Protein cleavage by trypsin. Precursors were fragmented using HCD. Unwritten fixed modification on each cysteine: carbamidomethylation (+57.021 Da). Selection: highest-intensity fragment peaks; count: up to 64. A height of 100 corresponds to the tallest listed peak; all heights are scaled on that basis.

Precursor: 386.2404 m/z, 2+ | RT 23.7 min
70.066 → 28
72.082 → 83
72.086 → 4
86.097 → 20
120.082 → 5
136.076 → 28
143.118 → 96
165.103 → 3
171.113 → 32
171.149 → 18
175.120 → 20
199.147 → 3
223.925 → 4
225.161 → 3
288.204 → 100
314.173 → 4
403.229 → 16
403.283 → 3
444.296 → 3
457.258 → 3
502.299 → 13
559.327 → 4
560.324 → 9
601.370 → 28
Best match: AVVVDLR [0.99]
Mods: none | Elemental formula: C34H62N10O10 | Intensity explained: 82% | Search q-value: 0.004 | Observed mass: 770.466 Da | Cleavage: one end was not made by the enzyme
Fragment annotation: y1 at 175.120 | y2 at 288.204 | y3 at 403.229 | y4 at 502.299 | y5 at 601.370 | b2 at 171.113 | a2 at 143.118 | internal VV-CO at 171.149 | internal VV at 199.147 | internal VVD at 314.173 | immonium V at 72.082 | immonium L/I at 86.097